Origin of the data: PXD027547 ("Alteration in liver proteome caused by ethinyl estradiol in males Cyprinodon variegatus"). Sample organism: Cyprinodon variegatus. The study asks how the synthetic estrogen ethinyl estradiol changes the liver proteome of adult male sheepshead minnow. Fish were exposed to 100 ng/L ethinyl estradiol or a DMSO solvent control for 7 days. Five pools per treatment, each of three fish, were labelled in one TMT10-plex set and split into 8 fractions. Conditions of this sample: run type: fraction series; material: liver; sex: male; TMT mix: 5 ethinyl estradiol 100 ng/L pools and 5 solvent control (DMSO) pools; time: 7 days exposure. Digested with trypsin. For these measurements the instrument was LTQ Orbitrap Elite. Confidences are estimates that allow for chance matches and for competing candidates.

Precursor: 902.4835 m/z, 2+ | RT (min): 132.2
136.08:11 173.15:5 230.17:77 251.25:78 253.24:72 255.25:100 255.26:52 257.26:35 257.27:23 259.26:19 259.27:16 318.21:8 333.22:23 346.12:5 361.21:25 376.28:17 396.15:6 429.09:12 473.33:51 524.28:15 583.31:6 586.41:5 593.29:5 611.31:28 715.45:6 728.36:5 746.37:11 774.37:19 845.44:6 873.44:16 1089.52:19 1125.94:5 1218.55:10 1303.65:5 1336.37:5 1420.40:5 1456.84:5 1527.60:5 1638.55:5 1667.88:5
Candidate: [TMT6plex]-MYSYVTDELPK[TMT6plex]
Probability correct: 99%
Alternative assignments: none close
Chemical formula: C77[13C]8H132N14[15N]2O24S
Monoisotopic mass: 1802.9530 Da
Explained intensity: 43%
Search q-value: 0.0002
Order not fixed by the main ion series: T6-D7
Labelled peaks:
tag ion	230.17
y2+	473.33
b3+	611.31
b1+	361.21
a1+	333.22
b4+	774.37
b7+	1089.52
y1+	376.28
b5+	873.44
b2+	524.28
a4+	746.37
Imm-Y	136.08
b8+	1218.55
y4+	715.45
a3+	583.31
a5+	845.44
y3+	586.41
b3-H2O+	593.29
int(TDE)	346.12